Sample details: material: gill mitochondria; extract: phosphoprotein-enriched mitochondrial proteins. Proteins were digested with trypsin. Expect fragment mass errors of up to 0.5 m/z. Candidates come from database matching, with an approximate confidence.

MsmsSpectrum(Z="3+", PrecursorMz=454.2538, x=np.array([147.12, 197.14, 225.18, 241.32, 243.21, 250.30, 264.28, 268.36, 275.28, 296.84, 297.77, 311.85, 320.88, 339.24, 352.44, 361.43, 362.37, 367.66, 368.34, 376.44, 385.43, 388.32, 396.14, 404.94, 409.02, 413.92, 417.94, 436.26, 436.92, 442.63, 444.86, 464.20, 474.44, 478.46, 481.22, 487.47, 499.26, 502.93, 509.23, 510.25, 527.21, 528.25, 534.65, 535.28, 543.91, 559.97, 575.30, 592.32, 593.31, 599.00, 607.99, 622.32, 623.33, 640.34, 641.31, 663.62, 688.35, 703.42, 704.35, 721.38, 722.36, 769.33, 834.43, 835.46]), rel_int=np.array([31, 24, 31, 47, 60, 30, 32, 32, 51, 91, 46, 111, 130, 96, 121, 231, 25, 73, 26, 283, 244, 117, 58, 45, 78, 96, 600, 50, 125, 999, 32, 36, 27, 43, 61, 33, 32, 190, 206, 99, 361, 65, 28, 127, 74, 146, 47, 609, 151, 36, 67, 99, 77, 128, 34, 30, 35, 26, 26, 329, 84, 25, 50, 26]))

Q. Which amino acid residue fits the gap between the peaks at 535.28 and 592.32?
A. Gap 57.04: glycine (G), residue mass 57.02.

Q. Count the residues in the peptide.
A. Its length is 12 residues.

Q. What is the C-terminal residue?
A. Lysine, i.e. K.

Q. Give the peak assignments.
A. 147.12 = y1 | 275.28 = y2 | 388.32 = y3 | 535.28 = y4 | 592.32 = y5 | 296.84 = y5++ | 721.38 = y6 | 361.43 = y6++ | 834.43 = y7 | 417.94 = y7++ | 474.44 = y8++ | 502.93 = y9++ | 559.97 = y10++ | 243.21 = b2 | 527.21 = b5 | 640.34 = b6 | 320.88 = b6++ | 769.33 = b7 | 385.43 = b7++ | 413.92 = b8++ | 543.91 = b10++ | 575.30 = y5-NH3 | 704.35 = y6-NH3 | 339.24 = b3-H2O | 396.14 = b4-H2O | 509.23 = b5-H2O | 622.32 = b6-H2O | 311.85 = b6-H2O++ | 376.44 = b7-H2O++ | 528.25 = b5 iso1 | 593.31 = y5 iso1 | 641.31 = b6 iso1 | 722.36 = y6 iso1 | 835.46 = y7 iso1

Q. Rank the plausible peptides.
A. ELNGILEGFLQK (prob. 0.99)